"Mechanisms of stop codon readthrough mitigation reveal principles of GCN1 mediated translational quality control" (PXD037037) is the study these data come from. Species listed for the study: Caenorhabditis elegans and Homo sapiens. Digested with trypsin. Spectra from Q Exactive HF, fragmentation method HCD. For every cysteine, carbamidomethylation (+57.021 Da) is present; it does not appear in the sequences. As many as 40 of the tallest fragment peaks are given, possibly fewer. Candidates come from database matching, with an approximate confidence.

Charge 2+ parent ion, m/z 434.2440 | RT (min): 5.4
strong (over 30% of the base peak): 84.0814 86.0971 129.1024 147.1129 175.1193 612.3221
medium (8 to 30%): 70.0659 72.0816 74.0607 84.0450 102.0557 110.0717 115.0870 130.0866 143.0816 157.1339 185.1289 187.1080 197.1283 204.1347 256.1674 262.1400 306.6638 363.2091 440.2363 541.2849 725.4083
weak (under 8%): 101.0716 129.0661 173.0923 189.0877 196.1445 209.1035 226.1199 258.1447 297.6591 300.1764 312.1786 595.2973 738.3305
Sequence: AAIATQHR
Chance of being right: 99%
Could also be: none
Modified residues: none | Chemical formula: C36H62N14O11 | Calculated mass: 866.4722 Da | Error: +1.4 ppm | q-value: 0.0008 | Protein's organism: Caenorhabditis elegans | Precursor neutral mass: 866.473 Da | Order not fixed by the main ion series: none
Fragment assignments: 74.06 T immonium; 84.05 Q-NH3 immonium; 86.10 L/I immonium; 101.07 Q immonium; 110.07 H immonium; 115.09 a2; 143.08 b2; 157.13 int AI-CO; 173.09 int AT; 175.12 y1; 185.13 int AI; 256.17 b3; 262.14 y4-H2O^2; 297.66 y5-H2O^2; 306.66 y5^2; 312.18 y2; 363.21 y6^2; 440.24 y3; 541.28 y4; 595.30 y5-NH3; 612.32 y5; 725.41 y6